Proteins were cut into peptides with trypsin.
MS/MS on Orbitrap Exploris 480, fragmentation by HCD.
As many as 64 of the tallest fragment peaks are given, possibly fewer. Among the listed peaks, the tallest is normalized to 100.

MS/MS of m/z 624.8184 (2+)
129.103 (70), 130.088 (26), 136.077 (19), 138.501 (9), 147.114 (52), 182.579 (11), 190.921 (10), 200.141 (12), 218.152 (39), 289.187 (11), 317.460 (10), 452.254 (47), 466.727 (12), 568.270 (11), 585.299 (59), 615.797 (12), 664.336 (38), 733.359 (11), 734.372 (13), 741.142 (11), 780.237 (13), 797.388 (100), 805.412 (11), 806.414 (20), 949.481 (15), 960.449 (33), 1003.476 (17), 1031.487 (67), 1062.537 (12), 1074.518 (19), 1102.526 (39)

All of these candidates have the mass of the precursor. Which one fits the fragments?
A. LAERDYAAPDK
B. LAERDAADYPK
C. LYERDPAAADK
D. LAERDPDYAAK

Choice D, LAERDPDYAAK. b and y ion matches: 5 for A, 5 for B, 3 for C and 11 for D.

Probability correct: 0.99
Fragment assignments:
129.103	y1-H2O
130.088	y1-NH3
136.077	immonium Y
147.114	y1
200.141	y2-H2O
218.152	y2
289.187	y3
452.254	y4
568.270	y10^2
585.299	b5
664.336	y6
797.388	b7
960.449	b8
1031.487	b9
1102.526	b10